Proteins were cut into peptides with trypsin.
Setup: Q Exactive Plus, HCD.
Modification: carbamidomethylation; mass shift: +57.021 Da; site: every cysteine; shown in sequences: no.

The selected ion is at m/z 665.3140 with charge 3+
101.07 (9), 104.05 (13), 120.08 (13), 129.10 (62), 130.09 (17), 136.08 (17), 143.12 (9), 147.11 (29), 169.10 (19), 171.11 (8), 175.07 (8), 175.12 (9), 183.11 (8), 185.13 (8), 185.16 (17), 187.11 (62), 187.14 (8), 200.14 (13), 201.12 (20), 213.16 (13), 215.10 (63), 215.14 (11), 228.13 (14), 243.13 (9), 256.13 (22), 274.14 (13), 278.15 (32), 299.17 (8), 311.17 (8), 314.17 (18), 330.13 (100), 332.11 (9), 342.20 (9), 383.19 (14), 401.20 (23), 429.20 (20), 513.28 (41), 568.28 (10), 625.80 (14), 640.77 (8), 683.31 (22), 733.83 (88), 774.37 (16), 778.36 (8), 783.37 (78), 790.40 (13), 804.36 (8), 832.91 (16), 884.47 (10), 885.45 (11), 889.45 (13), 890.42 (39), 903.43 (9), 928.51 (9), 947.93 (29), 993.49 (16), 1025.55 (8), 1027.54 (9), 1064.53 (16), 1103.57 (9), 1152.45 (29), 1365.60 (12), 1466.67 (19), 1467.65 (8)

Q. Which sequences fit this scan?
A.
* VDDVVTDDAASKELEEMK (99%)

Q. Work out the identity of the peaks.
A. 330.13 [b3], 733.83 [y13^2], 783.37 [y14^2], 215.10 [b2], 129.10 [y1-18], 187.11 [a2], 890.42 [y16^2], 278.15 [y2], 147.11 [y1], 947.93 [y17^2], 401.20 [a4], 683.31 [y12^2], 429.20 [b4], 201.12 [int VT], 1466.67 [y13], 314.17 [int DVV], 130.09 [y1-17], 993.49 [y8], 774.37 [y14-18^2], 1064.53 [y9], 832.91 [y15^2], 625.80 [y11^2], 104.05 [imm(M)], 1365.60 [y12], 215.14 [int EL-28], 568.28 [y10^2], 243.13 [int EL], 332.11 [int TDD], 183.11 [int VT-18], 778.36 [y6]

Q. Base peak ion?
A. m/z 330.13: b3, the first 3 residues (VDD), charge 1+.

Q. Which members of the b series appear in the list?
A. b2, b3 and b4.

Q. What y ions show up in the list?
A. y1, y2, y6, y8, y9, y10, y11, y12, y13, y14, y15, y16 and y17.